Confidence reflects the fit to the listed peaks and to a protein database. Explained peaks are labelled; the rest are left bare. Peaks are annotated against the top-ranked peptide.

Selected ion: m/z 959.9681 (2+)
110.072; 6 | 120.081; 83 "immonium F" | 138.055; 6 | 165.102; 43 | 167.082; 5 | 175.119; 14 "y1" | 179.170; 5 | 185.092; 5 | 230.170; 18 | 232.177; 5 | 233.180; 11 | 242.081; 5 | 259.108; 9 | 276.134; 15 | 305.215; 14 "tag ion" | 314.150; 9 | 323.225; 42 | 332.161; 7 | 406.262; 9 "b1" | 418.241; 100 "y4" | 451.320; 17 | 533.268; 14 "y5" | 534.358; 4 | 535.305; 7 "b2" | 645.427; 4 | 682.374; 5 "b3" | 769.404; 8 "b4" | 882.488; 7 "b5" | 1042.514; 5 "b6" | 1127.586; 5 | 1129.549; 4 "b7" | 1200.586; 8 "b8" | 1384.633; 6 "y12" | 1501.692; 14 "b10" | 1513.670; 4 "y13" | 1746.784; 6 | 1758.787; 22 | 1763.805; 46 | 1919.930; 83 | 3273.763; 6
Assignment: (+304.21)-TEFSLC(+57.02)SAWN(+0.98)SGVR
Conf.: 0.99
Modified residues: a TMTpro tag on the N-terminus, carbamidomethylation on C6 and deamidation on N10; Theoretical neutral mass: 1917.9216 Da; Precursor error: +0.0 ppm; Cleavages seen: 11 of 13; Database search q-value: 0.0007; Precursor neutral mass: 1917.922 Da

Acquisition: Taxonomy: Python bivittatus. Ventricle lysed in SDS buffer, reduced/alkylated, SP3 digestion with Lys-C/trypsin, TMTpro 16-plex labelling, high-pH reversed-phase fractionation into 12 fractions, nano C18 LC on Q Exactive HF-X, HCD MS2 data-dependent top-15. Sample details: material: heart ventricle tissue; mixed: pooled feeding timepoints (TMT multiplex). The digest was prepared with trypsin. The instrument was Q Exactive HF-X. Where isotope peaks gave a fragment's charge, it was converted to its singly charged m/z.